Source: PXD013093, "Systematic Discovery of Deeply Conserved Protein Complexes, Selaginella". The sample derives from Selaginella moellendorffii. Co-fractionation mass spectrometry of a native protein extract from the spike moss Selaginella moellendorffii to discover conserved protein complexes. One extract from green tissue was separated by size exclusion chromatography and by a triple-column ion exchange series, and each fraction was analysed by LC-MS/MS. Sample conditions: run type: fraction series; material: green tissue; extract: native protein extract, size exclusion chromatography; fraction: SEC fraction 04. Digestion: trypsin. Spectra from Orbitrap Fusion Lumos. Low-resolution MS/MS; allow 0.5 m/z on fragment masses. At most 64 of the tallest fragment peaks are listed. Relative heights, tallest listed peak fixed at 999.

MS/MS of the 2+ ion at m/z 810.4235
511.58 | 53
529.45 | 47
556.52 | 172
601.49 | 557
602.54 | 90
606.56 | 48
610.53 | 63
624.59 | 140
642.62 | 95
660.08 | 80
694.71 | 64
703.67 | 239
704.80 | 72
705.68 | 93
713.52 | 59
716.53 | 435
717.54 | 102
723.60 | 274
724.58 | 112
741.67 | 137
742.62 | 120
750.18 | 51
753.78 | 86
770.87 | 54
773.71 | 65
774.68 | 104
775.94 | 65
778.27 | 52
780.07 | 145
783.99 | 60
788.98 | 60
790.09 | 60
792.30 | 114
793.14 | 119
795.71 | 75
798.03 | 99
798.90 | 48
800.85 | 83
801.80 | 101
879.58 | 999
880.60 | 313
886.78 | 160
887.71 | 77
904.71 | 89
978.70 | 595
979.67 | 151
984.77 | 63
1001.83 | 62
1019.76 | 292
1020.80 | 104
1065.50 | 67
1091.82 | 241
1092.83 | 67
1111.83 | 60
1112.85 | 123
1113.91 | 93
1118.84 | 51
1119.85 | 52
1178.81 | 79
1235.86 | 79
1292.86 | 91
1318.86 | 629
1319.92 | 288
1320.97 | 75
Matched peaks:
  601.49 y5
  716.53 y6 +D
  879.58 y7 +Y
  978.70 y8 +V
  1091.82 y9 +L
  1178.81 y10 +S
  1235.86 y11 +G
  1292.86 y12 +G
  703.67 y13 2+ +L
  529.45 b6
  642.62 b7 +L
  741.67 b8 +V
  904.71 b9 +Y
  1019.76 b10 +D
  511.58 b6-H2O
  624.59 b7-H2O
  723.60 b8-H2O
  886.78 b9-H2O
  1001.83 b10-H2O
  801.80 precursor-H2O 2+
  602.54 y5 isotope
  717.54 y6 isotope
  724.58 b8-H2O isotope
  880.60 y7 isotope
  979.67 y8 isotope
  1020.80 b10 isotope
  1092.83 y9 isotope
First choice: LTLGGSLVYDPQSNR (very strong)
Mods: none; Formula: C70H114N20O24; Calculated mass: 1618.8315 Da; Precursor mass error: +0.6 ppm; Explained intensity: 61%; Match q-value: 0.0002; Neutral mass: 1618.832 Da